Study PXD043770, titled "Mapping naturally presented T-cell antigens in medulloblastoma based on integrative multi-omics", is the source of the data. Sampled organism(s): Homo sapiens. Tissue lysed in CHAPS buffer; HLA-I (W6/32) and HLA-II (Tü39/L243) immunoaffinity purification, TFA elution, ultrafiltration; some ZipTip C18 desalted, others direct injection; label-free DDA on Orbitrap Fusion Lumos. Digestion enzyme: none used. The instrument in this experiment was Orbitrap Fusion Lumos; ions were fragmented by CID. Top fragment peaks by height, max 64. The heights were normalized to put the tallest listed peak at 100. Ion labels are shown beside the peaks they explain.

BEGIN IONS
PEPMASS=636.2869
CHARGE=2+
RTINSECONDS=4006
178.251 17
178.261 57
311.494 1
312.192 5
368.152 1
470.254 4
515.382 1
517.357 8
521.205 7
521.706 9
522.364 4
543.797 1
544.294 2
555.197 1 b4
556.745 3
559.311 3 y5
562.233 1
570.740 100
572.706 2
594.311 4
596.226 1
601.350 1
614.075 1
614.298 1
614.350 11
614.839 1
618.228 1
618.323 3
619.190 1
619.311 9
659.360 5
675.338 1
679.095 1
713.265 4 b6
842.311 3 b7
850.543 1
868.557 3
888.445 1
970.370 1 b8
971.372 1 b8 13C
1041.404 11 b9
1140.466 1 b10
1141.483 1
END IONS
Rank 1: M(+15.99)FMESAEQAVL (about even, 50%); or MFM(+15.99)ESAEQAVL (about even, 40%)
Localization is not certain.
From protein: Drebrin (DBN1, Q16643)
Protein positions: 422-432
Protein's organism: Homo sapiens
Observed mass: 1270.559 Da